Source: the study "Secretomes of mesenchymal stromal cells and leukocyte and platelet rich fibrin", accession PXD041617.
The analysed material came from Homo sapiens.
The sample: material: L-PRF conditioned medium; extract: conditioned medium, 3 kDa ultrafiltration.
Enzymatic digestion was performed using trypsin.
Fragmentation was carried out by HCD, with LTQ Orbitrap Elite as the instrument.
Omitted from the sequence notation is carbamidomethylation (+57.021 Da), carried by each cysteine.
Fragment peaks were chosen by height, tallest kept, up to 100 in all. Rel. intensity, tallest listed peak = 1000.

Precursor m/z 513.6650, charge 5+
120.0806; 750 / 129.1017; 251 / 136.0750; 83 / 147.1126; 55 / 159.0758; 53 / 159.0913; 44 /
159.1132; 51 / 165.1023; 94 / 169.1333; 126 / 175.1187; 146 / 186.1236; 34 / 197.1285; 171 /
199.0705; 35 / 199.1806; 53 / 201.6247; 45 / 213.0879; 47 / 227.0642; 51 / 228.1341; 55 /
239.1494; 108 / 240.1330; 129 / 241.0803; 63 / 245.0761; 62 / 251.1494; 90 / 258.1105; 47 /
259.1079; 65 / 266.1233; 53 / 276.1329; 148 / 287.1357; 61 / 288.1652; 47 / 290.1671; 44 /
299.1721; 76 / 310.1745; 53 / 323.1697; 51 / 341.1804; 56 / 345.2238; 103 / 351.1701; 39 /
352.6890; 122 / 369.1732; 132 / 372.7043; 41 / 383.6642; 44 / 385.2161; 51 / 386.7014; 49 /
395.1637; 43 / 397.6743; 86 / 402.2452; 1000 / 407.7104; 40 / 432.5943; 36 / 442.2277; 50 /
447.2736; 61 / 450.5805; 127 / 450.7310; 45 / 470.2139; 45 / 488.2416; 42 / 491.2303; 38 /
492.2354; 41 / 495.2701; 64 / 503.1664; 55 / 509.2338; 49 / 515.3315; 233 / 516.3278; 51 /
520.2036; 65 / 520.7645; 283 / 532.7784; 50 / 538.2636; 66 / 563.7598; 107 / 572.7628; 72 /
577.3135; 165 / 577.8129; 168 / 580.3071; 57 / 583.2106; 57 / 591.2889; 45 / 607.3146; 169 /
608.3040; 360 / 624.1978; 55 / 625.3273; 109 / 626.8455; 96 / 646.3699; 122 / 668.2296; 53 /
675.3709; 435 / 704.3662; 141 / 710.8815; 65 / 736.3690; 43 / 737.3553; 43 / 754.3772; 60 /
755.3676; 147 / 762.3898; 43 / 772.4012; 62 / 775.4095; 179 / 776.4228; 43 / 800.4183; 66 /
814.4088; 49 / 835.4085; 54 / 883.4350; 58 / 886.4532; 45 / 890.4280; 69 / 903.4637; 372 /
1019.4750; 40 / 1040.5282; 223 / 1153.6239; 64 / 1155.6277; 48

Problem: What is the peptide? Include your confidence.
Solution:
* QKPDGVFQEDAPVIHQEMIGGLR (99%)

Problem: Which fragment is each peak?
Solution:
| m/z | ion |
|---|---|
| 120.0806 | b2-H2O++ |
| 169.1333 | int PV-CO |
| 175.1187 | y1 |
| 197.1285 | int PV |
| 201.6247 | y4++ |
| 213.0879 | int PD |
| 227.0642 | int ED-H2O |
| 228.1341 | int IGG |
| 239.1494 | b2-H2O |
| 240.1330 | b2-NH3 |
| 245.0761 | int ED |
| 251.1494 | int IH |
| 266.1233 | int HQ |
| 276.1329 | int FQ |
| 341.1804 | int KPD |
| 345.2238 | y3 |
| 369.1732 | int PDGV |
| 385.2161 | y10+++ |
| 386.7014 | b7++ |
| 395.1637 | int HQE |
| 402.2452 | y4 |
| 442.2277 | b8-NH3++ |
| 447.2736 | int PVIH |
| 450.5805 | y12+++ |
| 450.7310 | b8++ |
| 509.2338 | b5-NH3 |
| 515.3315 | y5 |
| 520.2036 | int FQED |
| 520.7645 | y9++ |
| 563.7598 | b10-H2O++ |
| 572.7628 | b10++ |
| 577.3135 | y10++ |
| 577.8129 | y10++ M+1 |
| 607.3146 | b6-H2O |
| 608.3040 | b6-NH3 |
| 625.3273 | b6 |
| 626.8455 | y11++ |
| 646.3699 | y6 |
| 675.3709 | y12++ |
| 704.3662 | int PVIHQE |
| 710.8815 | y13++ |
| 754.3772 | b7-H2O |
| 755.3676 | b7-NH3 |
| 772.4012 | b7 |
| 775.4095 | y7 |
| 883.4350 | b8-NH3 |
| 886.4532 | y8-NH3 |
| 903.4637 | y8 |
| 1040.5282 | y9 |
| 1153.6239 | y10 |

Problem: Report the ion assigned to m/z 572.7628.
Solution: m/z 572.7628 is identified as b10++, representing the first 10 residues (QKPDGVFQED), charge 2+.

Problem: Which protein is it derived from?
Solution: Complement C3 (C3, P01024), residues 1112 to 1134.